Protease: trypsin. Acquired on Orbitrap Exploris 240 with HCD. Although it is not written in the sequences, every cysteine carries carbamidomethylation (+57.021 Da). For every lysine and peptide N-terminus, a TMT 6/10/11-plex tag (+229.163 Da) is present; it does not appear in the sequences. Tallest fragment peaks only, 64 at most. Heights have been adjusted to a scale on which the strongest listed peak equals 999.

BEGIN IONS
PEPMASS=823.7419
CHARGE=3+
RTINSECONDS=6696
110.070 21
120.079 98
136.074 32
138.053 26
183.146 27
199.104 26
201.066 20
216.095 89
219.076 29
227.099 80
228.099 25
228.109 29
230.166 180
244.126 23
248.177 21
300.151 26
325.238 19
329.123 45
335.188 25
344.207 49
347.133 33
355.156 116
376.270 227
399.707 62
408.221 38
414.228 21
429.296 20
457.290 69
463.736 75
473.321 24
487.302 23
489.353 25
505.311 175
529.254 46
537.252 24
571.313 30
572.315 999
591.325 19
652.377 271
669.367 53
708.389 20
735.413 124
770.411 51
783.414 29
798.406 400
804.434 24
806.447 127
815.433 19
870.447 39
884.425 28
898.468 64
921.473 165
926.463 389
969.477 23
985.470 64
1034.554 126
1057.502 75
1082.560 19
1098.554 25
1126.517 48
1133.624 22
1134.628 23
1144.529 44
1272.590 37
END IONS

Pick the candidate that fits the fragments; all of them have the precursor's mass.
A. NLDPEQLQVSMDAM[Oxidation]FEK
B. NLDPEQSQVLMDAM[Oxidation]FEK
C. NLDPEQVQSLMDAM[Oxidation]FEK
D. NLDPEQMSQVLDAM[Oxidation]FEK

D
Matches (b and y ions) = 11 for A, 11 for B, 11 for C and 15 for D.

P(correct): 0.99
Matched peaks: {"120.079": "imm. F", "199.104": "internal PE-CO", "201.066": "internal MS-H2O", "216.095": "internal SQ", "219.076": "internal MS", "227.099": "internal PE", "230.166": "tag ion", "300.151": "internal LDA", "329.123": "internal QMS-H2O", "344.207": "b1", "347.133": "internal QMS", "355.156": "internal PEQ", "376.270": "y1", "429.296": "a2", "457.290": "b2", "487.302": "y2-H2O", "505.311": "y2", "572.315": "b3", "652.377": "y3", "669.367": "b4", "735.413": "y4-CH4SO", "770.411": "a5", "798.406": "b5", "806.447": "y5-CH4SO", "870.447": "y5", "898.468": "a6", "921.473": "y6-CH4SO", "926.463": "b6", "985.470": "y6", "1034.554": "y7-CH4SO", "1057.502": "b7", "1098.554": "y7", "1126.517": "b8-H2O", "1133.624": "y8-CH4SO", "1134.628": "y8-CH4SO M+1", "1144.529": "b8", "1272.590": "b9"}